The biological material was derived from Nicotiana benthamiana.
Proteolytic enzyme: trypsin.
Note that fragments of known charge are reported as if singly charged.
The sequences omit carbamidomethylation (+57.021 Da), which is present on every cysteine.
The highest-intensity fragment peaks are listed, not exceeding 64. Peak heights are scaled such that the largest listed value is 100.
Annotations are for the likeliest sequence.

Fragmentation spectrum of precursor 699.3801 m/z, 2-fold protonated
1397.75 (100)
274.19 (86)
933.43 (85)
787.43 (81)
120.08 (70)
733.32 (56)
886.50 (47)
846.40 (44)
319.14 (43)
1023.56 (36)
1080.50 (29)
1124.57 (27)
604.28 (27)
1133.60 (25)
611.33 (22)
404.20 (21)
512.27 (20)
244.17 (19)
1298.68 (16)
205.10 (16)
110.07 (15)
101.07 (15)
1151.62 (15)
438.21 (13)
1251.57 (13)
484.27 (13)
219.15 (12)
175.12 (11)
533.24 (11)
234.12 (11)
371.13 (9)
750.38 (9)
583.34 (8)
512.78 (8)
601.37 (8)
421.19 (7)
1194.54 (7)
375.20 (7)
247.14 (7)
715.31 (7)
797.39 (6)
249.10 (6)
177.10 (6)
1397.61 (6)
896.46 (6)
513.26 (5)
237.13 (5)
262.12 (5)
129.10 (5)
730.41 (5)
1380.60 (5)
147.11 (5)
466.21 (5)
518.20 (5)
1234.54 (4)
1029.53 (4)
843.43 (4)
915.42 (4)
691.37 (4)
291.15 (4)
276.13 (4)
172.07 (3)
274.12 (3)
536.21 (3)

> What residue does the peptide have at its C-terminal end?
Arginine, symbol R.

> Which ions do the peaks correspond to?
101.07 is imm Q, 110.07 is imm H, 120.08 is imm F, 175.12 is y1, 219.15 is a2, 237.13 is HV internal, 247.14 is b2, 274.19 is y2, 276.13 is FQ internal, 375.20 is b3, 583.34 is a5, 601.37 is y5, 611.33 is b5, 730.41 is y6, 787.43 is y7, 797.39 is b7, 886.50 is y8, 896.46 is b8, 1023.56 is y9, 1124.57 is b10, 1133.60 is y10-H2O, 1151.62 is y10, 1298.68 is y11, 1397.75 is prec

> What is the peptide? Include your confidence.
VFQHVGEVIDVR
Posterior probability: 0.99

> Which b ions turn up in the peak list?
b2, b3, b5, b7, b8 and b10.